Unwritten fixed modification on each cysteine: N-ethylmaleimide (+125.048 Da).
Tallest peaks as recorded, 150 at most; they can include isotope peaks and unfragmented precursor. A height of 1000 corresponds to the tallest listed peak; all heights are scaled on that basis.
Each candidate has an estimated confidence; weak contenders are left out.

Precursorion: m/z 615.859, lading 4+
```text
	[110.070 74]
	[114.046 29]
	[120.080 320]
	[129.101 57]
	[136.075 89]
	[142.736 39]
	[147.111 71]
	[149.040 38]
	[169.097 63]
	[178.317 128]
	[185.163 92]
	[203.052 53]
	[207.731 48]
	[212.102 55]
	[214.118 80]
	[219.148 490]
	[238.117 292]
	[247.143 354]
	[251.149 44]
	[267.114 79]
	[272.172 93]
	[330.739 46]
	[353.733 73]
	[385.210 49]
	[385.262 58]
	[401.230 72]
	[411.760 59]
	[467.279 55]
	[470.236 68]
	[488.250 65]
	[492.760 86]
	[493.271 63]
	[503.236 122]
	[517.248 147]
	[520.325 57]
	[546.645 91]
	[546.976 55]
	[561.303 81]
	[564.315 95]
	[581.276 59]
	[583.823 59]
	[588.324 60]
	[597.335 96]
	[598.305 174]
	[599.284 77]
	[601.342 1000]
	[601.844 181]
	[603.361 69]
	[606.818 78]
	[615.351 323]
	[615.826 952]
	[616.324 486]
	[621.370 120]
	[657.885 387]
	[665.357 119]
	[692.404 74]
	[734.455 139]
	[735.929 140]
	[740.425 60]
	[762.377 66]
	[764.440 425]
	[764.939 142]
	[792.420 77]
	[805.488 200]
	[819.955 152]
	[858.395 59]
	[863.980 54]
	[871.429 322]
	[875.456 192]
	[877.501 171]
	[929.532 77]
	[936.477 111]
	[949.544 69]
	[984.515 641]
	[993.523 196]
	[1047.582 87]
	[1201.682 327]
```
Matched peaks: {"110.070": "immonium H", "214.118": "internal GGV", "272.172": "y2", "385.262": "y3", "401.230": "y10(3+)", "467.279": "b9(2+)", "520.325": "b5", "601.342": "y10(2+)", "601.844": "y10(2+)+i", "603.361": "b6-H2O", "621.370": "b6", "657.885": "y11(2+)", "734.455": "b7", "735.929": "b15(2+)", "764.440": "y14(2+)", "764.939": "y14(2+)+i", "805.488": "b8", "819.955": "y15-NH3(2+)", "863.980": "y16(2+)", "877.501": "y7", "1047.582": "b11", "1201.682": "y10"}
Candidate peptides: {"LLGHVTIAQGGVLPNIHQNLLPR": 0.99}
Formula: C111H186N34O29
Monoisotopic mass: 2459.4125 Da
Matched intensity: 34%
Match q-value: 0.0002
Protein: Histone H2A (HTA1, Q6C4I6)
Species: Yarrowia lipolytica
Precursor neutral mass: 2459.407 Da

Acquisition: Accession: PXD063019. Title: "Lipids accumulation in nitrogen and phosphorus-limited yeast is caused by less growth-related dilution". Species listed for the study: Yarrowia lipolytica and Rhodotorula toruloides. Conditions of this sample: strain: IFO0880; material: cells; method: label-free data-dependent acquisition, Orbitrap Fusion Lumos. Enzymatic digestion was performed using trypsin. Dissociation method: HCD.